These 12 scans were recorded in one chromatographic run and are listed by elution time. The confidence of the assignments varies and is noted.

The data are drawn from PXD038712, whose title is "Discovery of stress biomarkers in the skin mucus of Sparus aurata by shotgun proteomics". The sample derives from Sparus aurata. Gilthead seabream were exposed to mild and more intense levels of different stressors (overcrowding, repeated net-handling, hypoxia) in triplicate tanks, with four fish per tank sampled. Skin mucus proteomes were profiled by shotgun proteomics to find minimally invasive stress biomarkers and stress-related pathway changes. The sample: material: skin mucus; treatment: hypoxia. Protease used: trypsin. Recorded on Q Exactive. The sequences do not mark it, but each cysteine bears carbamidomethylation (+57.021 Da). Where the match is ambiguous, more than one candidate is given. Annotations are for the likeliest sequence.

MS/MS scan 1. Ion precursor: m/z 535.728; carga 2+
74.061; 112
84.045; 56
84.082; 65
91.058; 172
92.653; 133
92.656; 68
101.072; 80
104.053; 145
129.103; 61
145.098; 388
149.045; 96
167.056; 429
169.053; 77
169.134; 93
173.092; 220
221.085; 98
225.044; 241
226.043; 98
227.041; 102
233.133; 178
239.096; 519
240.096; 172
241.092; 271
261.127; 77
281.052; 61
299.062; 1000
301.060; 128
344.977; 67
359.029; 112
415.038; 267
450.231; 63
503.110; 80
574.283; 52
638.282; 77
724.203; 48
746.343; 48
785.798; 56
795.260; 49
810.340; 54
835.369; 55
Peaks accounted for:
74.061,a(1)
84.045,imm E-H2O
84.082,imm K-NH3
101.072,imm Q
104.053,imm M
129.103,y(1)-H2O
145.098,a(2)
173.092,b(2)
574.283,y(5)-CH4SO
638.282,y(5)
Putative peptide: TAMEDTM(ox)QK
Est. probability: 90%

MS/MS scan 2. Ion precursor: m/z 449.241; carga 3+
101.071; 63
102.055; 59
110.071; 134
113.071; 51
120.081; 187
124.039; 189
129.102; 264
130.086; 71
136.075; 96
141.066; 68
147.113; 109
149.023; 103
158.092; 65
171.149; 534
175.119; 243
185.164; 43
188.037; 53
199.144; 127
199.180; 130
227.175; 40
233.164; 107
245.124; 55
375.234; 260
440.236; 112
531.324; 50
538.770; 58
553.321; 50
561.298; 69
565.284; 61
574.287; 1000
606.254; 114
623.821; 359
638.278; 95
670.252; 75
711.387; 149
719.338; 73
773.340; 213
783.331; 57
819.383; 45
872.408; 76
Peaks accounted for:
102.055,imm E
158.092,y(1)-NH3
171.149,a(2)
175.119,y(1)
199.144,b(2)
245.124,y(2)-NH3
375.234,y(3)
538.770,y(9)²⁺
561.298,y(5)
565.284,y(10)-H2O²⁺
574.287,y(10)²⁺
623.821,y(11)²⁺
819.383,y(7)
Putative peptide: VVATREEADISR
Est. probability: 99%

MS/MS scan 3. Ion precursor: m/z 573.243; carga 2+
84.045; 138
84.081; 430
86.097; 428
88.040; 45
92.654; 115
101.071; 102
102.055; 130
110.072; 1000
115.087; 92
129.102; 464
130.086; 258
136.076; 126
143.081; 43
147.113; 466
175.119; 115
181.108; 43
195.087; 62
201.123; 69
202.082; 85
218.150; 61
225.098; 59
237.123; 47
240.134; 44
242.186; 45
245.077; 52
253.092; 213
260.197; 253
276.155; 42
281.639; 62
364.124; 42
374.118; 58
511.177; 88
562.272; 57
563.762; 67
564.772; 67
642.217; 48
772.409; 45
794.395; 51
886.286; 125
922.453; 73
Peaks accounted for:
84.045,imm E-H2O
84.081,imm K-NH3
86.097,imm L/I
88.040,imm D
102.055,imm E
110.072,imm H
129.102,y(1)-H2O
130.086,y(1)-NH3
147.113,y(1)
225.098,a(2)
242.186,y(2)-H2O
245.077,int. DE
253.092,b(2)
260.197,y(2)
364.124,b(3)-H2O
374.118,int. DEE
511.177,b(4)
642.217,b(5)
886.286,b(7)
Putative peptide: HDEEMEDLK
Est. probability: 99%

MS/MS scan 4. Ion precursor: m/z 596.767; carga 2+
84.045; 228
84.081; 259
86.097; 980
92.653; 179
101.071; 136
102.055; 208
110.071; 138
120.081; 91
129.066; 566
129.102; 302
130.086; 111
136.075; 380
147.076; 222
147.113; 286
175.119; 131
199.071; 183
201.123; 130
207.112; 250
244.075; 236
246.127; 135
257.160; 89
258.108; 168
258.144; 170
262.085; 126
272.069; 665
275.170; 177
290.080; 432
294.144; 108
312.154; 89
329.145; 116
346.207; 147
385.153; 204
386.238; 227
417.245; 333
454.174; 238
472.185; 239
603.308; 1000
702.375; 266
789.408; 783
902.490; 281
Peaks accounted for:
84.045,imm E-H2O
84.081,imm K-NH3
101.071,a(1)
102.055,imm E
129.102,y(1)-H2O
130.086,y(1)-NH3
147.113,y(1)
257.160,y(2)-H2O
258.108,b(2)
258.144,y(2)-NH3
275.170,y(2)
346.207,y(3)
417.245,y(4)
Putative peptide: QEDQM(ox)QAAQK
Est. probability: 90%

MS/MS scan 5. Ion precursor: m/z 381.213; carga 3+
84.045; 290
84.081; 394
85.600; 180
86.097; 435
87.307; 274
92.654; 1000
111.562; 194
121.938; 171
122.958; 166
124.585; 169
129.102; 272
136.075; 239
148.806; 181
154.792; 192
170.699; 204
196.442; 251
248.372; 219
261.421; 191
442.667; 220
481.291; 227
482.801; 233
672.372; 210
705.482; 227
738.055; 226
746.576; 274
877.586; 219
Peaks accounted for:
84.045,imm Q-NH3
84.081,imm K-NH3
86.097,imm L/I
124.585,y(2)²⁺
129.102,y(1)-H2O
136.075,imm Y
Putative peptide: KDFVQYITK
Est. probability: 60%

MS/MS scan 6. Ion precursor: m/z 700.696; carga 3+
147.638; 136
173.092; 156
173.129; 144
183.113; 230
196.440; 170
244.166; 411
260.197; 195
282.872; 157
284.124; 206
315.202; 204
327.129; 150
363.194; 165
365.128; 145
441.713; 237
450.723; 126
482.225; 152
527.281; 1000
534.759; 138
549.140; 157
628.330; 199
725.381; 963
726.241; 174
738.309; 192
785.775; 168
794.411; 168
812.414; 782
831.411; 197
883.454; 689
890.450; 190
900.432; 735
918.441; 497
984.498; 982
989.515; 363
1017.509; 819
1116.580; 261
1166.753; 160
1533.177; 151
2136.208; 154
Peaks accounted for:
173.092,b(2)
244.166,y(2)
284.124,int. PDA
315.202,y(3)
363.194,y(7)²⁺
450.723,b(10)-H2O²⁺
482.225,int. PTPDA
527.281,y(5)
628.330,y(6)
725.381,y(7)
794.411,y(8)-H2O
812.414,y(8)
831.411,b(9)
883.454,y(9)
890.450,a(10)
900.432,b(10)-H2O
918.441,b(10)
984.498,y(10)
989.515,a(11)
1017.509,b(11)
1116.580,b(12)
Putative peptide: TARPFGGGSSVVTASPTPDAPK
Est. probability: 99%

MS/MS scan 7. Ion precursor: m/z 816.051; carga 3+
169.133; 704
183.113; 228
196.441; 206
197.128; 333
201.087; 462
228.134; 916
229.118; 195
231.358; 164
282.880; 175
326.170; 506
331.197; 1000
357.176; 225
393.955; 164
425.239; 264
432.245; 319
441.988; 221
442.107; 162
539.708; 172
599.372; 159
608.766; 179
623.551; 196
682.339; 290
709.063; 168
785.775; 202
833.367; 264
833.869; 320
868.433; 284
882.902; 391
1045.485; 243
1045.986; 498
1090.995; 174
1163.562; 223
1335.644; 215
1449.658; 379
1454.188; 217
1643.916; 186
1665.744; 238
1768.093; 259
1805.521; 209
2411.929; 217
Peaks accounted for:
169.133,int. PV-CO
197.128,int. PV
201.087,int. AE
228.134,b(3)
229.118,int. VE
326.170,int. EPV
331.197,y(3)
357.176,b(4)
425.239,int. PVEV
432.245,y(4)
682.339,b(7)
833.367,b(17)²⁺
833.869,b(17)²⁺+i
868.433,y(8)
882.902,b(18)²⁺
1045.485,y(20)²⁺
1045.986,y(20)²⁺+i
1163.562,y(11)
1449.658,y(14)
1665.744,b(17)
Putative peptide: GVAEPVEVTDNGDGTHSVSYTPSK
Est. probability: 90%

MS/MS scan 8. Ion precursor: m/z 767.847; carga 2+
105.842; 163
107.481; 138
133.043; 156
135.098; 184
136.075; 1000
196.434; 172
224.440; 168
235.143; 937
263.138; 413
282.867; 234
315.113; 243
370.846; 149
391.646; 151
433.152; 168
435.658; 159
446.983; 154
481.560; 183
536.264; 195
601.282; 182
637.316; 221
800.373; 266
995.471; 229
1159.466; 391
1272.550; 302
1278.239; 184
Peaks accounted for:
136.075,imm Y
235.143,a(2)
263.138,b(2)
536.264,y(6)
637.316,y(7)
800.373,y(8)
1159.466,y(11)
1272.550,y(12)
Putative peptide: YVLDDEYTSSAGSK
Est. probability: 90%

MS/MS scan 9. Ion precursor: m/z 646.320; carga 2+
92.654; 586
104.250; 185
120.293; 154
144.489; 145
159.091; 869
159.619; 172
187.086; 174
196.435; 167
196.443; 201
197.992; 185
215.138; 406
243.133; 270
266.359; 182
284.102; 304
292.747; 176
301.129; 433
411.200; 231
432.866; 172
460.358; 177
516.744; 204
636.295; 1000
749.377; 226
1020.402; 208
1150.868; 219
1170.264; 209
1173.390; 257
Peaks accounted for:
159.091,imm W
215.138,a(2)
243.133,b(2)
301.129,int. WN
411.200,b(3)-H2O
516.744,y(8)-NH3²⁺
636.295,y(5)
749.377,y(6)
Putative peptide: ELWNIPDNYK
Est. probability: 90%

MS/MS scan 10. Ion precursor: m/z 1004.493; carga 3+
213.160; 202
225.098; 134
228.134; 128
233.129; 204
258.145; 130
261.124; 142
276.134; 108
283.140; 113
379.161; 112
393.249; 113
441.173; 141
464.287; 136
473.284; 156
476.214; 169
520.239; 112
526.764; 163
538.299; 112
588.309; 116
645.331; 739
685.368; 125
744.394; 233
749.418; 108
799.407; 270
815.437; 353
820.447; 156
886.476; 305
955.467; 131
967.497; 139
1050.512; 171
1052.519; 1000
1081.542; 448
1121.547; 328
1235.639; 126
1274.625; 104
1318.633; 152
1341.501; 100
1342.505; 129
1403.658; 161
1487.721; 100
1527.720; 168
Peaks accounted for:
213.160,int. LV
228.134,int. QV
283.140,int. NPA
473.284,y(4)
538.299,b(5)
588.309,y(5)
645.331,y(6)
685.368,b(6)
744.394,y(7)
799.407,b(7)
815.437,y(8)
886.476,y(9)
967.497,b(9)
1081.542,b(10)
1274.625,y(12)
1403.658,y(13)
Putative peptide: HTSLVFNPANPETSIEDCLAAVGDQVAR
Est. probability: 90%

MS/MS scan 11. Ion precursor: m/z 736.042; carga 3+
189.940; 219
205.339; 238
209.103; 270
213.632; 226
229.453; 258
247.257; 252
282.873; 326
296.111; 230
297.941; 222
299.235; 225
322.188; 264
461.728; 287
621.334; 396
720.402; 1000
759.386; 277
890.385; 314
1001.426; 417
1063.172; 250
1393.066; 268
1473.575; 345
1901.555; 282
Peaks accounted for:
209.103,b(2)
322.188,b(3)
621.334,b(6)
720.402,b(7)
890.385,y(7)
1001.426,y(8)-NH3
Putative peptide: AHLLADVIQNIQSDSQYYK
Est. probability: 90%

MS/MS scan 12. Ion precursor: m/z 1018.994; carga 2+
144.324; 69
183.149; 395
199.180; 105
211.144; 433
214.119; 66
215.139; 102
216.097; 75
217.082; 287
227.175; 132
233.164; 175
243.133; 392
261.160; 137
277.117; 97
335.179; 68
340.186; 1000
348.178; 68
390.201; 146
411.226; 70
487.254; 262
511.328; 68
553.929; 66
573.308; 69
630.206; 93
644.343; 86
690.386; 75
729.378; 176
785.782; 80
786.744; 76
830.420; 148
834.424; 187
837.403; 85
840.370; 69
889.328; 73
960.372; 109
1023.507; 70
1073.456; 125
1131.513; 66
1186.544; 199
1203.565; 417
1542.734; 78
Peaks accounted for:
199.180,a(2)
217.082,y(2)-H2O
227.175,b(2)
340.186,int. PLE
348.178,y(3)
390.201,int. LEF
411.226,int. APLE
487.254,int. PLEF
511.328,b(5)
729.378,int. PLEFLE
834.424,y(7)
837.403,b(8)-NH3
1186.544,b(11)-NH3
1203.565,b(11)
1542.734,b(14)
Putative peptide: LILGNDNNDYAPLEFLES
Est. probability: 90%